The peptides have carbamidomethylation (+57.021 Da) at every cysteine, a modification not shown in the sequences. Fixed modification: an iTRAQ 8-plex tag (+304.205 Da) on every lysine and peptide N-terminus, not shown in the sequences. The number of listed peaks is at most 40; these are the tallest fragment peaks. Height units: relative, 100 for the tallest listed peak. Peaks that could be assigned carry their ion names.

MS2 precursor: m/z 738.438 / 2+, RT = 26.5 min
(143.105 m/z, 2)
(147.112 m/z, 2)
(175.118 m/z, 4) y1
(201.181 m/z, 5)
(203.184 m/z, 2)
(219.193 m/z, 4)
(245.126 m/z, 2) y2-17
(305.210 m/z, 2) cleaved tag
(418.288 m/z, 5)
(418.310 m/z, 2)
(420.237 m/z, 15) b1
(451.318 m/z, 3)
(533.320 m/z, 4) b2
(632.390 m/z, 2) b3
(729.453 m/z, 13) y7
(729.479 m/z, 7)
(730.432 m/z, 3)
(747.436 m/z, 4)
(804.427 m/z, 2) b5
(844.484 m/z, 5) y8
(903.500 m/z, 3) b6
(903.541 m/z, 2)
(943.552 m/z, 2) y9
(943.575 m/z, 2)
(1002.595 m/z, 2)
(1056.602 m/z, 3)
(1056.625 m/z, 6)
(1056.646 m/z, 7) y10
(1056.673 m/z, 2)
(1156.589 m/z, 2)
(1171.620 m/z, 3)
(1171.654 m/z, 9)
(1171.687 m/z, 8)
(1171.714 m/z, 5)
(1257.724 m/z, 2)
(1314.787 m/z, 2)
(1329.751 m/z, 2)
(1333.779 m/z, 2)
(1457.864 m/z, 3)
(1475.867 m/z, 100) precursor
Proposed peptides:
#1 DLVDGVVLVSR (prob. 0.99)
Modified residues: only the fixed ones | Formula: C58[13C]7H114N17[15N]O20 | Matched intensity: 63% | Bonds covered: 7 of 10 | Taxon: Arachis hypogaea | Residues whose order the peaks leave open: V7-S10

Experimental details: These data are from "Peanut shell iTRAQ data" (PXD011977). The sample originates from Arachis hypogaea. The sample: run type: fraction series; material: shell; extract: high-pH reversed-phase peptide fraction; itraq channels: mixed treatment conditions. The sample was digested using trypsin. Instrument | TripleTOF 5600.